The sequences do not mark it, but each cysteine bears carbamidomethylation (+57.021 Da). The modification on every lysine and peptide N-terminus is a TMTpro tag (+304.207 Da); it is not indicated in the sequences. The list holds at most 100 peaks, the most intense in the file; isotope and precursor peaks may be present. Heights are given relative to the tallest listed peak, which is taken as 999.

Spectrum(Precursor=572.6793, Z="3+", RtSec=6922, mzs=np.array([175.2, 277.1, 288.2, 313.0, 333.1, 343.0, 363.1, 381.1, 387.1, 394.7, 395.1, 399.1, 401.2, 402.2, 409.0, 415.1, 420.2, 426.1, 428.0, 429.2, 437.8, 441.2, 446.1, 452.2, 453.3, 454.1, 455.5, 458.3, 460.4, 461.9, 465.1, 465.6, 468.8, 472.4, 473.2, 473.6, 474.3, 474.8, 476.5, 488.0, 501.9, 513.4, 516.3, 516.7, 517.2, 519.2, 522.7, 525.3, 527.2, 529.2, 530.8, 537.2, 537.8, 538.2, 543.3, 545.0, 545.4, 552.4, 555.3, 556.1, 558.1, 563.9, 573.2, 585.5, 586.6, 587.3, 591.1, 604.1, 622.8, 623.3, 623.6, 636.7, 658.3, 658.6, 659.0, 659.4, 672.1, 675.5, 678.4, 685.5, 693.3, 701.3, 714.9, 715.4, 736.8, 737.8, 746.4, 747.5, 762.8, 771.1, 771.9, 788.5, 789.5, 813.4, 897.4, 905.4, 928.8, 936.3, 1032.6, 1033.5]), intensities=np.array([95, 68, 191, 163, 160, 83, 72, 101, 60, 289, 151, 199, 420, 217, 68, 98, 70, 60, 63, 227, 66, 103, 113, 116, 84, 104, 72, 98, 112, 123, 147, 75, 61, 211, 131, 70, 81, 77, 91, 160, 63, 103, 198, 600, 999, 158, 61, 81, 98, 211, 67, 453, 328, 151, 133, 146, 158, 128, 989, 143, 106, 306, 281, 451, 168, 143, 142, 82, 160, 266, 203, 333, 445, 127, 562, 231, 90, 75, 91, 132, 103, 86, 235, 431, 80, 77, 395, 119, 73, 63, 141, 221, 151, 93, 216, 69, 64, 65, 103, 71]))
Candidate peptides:
#1 ALDAIDEVIALIR (probable)
Modified residues: only the fixed ones
Formula: C71[13C]7H135N17[15N]2O23
Theoretical neutral mass: 1715.0154 Da
Error: +0.4 ppm
Matched intensity: 24%
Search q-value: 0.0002
Source protein: DNA gyrase subunit A (gyrA, A0ABY3WC00)
Taxon: Streptomyces formicae
Neutral mass: 1715.016 Da
Order not shown by the fragments: A1-A4
Fragment matches: [(175.2, "y1"), (288.2, "y2"), (401.2, "y3"), (472.4, "y4"), (585.5, "y5"), (343.0, "y6^2"), (813.4, "y7"), (928.8, "y8"), (465.1, "y8^2"), (675.5, "b4"), (788.5, "b5"), (1032.6, "b7"), (517.2, "b7^2"), (658.3, "b10^2"), (715.4, "b11^2"), (586.6, "y5 13C"), (1033.5, "b7 13C")]

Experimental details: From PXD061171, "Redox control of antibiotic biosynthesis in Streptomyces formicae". This sample is of Streptomyces formicae origin. Experimental condition: material: whole-cell biomass; medium: SFM agar; time: 5 days growth. enzyme=trypsin. The spectra come from Orbitrap Eclipse, and fragmentation was by CID. The fragment scans are low resolution (about ±0.5 m/z).